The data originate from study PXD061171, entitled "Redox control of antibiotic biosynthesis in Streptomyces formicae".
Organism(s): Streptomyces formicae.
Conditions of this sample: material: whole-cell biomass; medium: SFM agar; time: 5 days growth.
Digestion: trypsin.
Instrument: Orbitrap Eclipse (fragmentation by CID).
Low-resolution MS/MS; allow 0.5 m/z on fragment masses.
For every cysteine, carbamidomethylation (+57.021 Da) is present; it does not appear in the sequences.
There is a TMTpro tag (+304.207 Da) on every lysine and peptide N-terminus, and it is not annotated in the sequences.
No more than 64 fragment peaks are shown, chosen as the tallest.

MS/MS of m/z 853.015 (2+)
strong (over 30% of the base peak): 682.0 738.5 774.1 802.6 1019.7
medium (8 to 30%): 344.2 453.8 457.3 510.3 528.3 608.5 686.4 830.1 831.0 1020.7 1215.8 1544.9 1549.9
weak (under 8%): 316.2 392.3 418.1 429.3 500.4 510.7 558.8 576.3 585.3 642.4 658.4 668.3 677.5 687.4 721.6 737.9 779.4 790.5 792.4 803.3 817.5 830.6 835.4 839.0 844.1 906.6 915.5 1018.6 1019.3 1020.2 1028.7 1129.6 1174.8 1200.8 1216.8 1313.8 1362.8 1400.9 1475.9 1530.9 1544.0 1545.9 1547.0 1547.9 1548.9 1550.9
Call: SLATLGTLLGLADR
Posterior probability: 90%
Modified residues: only the fixed ones
Calculated mass: 1704.0106 Da
Explained intensity: 8%
Protein match: 5-methyltetrahydropteroyltriglutamate--homocysteine methyltransferase (metE, A0A291QLD3)
Location: 315-328
Protein's organism: Streptomyces formicae
Precursor neutral mass: 1704.015 Da
Order not shown by the fragments: G6-L9, G10-D13
Matched peaks: y9 915.5 | y10 1028.7 | y11 1129.6 | y12 1200.8 | y13 1313.8 | b1 392.3 | b3 576.3 | b4 677.5 | b5 790.5 | b9 1174.8 | b13 1530.9 | y3-NH3 344.2 | y4-NH3 457.3 | parent-H2O++ 844.1